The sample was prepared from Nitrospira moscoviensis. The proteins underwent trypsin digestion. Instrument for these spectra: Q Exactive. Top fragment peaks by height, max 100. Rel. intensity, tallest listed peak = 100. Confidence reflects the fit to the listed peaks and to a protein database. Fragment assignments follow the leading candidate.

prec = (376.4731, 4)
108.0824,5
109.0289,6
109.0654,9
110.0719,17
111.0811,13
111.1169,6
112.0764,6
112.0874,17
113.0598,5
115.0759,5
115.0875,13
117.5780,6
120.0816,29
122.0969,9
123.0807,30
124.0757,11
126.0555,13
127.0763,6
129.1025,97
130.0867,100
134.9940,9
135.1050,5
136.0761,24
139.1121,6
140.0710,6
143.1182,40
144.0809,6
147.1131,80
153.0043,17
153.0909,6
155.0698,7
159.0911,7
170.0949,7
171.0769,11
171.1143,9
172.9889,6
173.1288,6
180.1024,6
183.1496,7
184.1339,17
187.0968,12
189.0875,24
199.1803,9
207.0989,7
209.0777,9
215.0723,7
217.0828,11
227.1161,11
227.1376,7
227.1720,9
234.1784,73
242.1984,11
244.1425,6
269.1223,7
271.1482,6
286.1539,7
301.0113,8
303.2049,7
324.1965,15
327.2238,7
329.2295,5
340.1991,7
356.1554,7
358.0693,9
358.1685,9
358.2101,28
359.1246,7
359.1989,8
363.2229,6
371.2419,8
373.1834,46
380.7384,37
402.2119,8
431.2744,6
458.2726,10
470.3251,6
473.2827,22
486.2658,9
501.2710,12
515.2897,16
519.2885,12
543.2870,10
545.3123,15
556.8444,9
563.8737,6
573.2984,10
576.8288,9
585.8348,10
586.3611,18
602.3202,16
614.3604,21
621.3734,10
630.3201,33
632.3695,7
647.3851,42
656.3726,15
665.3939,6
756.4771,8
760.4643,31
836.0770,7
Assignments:
mz,ion
147.1131,y1
303.2049,y3
647.3851,y6
324.1965,y6(2+)
760.4643,y7
380.7384,y7(2+)
217.0828,b2
373.1834,b3
187.0968,b3(2+)
486.2658,b4
573.2984,b5
630.3201,b6
129.1025,y1-H2O
130.0867,y1-NH3
556.8444,y11-H2O(2+)
356.1554,b3-NH3
189.0875,a2
458.2726,a4
402.2119,internal SRTG
112.0874,imm. R-NH3
Peptide call: SERLSGLLSRTGVK
Match confidence: near certain
Formula: C63H115N21O21
Intensity explained: 40%
Cleavages seen: 9 of 13
Protein: Protein translocase subunit SecA (secA, A0A0K2G7Q5)
Location: 463-476
Organism: Nitrospira moscoviensis
Measured neutral mass: 1501.863 Da